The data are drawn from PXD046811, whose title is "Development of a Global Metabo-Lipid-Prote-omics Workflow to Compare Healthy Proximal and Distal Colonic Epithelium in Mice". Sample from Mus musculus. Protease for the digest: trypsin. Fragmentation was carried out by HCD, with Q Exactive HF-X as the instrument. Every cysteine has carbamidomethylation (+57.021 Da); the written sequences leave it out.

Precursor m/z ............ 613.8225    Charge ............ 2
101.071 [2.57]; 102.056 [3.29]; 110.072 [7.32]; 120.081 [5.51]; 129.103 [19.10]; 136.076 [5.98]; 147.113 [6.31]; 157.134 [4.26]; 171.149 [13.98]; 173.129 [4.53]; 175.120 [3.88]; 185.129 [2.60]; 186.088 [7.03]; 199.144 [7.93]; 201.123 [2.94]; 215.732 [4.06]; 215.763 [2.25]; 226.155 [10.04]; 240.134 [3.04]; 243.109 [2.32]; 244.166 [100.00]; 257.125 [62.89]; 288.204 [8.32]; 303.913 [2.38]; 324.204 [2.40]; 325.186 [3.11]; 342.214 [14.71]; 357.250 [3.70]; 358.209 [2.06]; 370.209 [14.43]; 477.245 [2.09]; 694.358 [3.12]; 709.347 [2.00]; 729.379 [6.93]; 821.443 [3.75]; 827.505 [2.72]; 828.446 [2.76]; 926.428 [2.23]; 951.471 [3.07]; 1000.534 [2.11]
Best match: KFEIWYNAR [0.70]; else another sequence or form [0.30]
Measured neutral mass: 1225.630 Da
Ion assignments: immonium Y 136.076, immonium F 120.081, y1 175.120, immonium E 102.056, y7 951.471, y5 709.347